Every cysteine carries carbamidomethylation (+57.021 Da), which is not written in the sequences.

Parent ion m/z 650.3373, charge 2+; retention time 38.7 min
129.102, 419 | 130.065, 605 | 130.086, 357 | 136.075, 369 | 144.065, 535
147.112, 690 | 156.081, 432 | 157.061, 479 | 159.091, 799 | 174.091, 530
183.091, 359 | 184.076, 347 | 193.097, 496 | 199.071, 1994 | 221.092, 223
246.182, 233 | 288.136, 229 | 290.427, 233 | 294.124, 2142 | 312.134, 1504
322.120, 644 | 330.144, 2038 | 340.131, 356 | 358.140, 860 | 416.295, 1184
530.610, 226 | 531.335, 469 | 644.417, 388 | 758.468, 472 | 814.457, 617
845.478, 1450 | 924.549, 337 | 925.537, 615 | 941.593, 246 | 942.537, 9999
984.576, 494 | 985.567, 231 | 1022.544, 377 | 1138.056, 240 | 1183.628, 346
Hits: {"(+42.01)-EWPSNLDLRK": "99%"}
Monoisotopic mass: 1298.6619 Da | Mass error: -1.4 ppm | Matched intensity: 57% | Cleavages seen: 6 of 9 | Protein: Carbamoyl-phosphate synthase [ammonia], mitochondrial (CPS1, P31327) | Order not fixed by the main ion series: E1-W2, S4-N5, L8-R9
Peak labels:
129.102,y1-H2O
130.086,y1-NH3
144.065,a1
147.112,y1
159.091,immonium W
330.144,a2
340.131,b2-H2O
358.140,b2
416.295,y3
531.335,y4
644.417,y5
845.478,y7
942.537,y8

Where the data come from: Sample: Homo sapiens. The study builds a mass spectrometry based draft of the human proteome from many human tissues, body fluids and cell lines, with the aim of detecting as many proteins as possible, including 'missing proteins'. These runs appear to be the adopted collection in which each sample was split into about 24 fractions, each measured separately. enzyme=trypsin. Peptides were fragmented with HCD.